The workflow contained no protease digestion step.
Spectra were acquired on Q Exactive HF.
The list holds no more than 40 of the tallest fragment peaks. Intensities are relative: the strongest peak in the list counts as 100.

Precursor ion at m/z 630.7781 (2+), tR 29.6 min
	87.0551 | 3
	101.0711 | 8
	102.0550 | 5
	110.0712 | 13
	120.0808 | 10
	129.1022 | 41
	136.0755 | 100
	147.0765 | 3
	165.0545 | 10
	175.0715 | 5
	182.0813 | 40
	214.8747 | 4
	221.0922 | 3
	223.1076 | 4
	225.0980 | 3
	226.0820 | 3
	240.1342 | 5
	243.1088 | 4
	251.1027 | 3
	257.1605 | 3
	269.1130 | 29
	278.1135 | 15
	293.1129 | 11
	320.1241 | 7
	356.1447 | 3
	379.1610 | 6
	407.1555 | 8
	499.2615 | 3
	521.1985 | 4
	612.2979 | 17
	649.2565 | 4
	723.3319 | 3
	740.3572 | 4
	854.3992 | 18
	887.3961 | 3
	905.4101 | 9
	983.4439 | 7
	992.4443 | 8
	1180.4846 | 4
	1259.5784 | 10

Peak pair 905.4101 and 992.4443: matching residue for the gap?
Observed difference: 87.0342. Matching residue: serine (S). Residue mass: 87.0320.

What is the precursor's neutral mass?
Using (m/z − 1.00728) × 2, the mass is 1259.542 Da.

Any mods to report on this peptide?
Modifications to report: none.

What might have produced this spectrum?
GGYENQKQSSY 99%

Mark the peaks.
Y immonium 136.0755, y1 182.0813, y2 269.1130, y7 854.3992, y5 612.2979, b3 278.1135, int(YE) 293.1129, b8 905.4101, b9 992.4443, Q immonium 101.0711, b4 407.1555, y8 983.4439, a4 379.1610, int(SS) 175.0715, E immonium 102.0550, int(NQ) 243.1088, b6 649.2565, y6 740.3572, b5 521.1985, b8-H2O 887.3961, y2-H2O 251.1027, int(QK) 257.1605, int(NQKQ) 499.2615, int(SS-CO) 147.0765, int(GY) 221.0922, y3 356.1447, y6-NH3 723.3319, a2 87.0551

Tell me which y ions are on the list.
y1, y2, y3, y5, y6, y7 and y8.

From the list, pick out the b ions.
b3, b4, b5, b6, b8 and b9.

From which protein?
TATA-binding protein-associated factor 2N (TAF15, Q92804, Homo sapiens), residues 68 to 78.

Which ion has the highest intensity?
At m/z 136.0755 the ion is Y immonium, which denotes the immonium ion of tyrosine.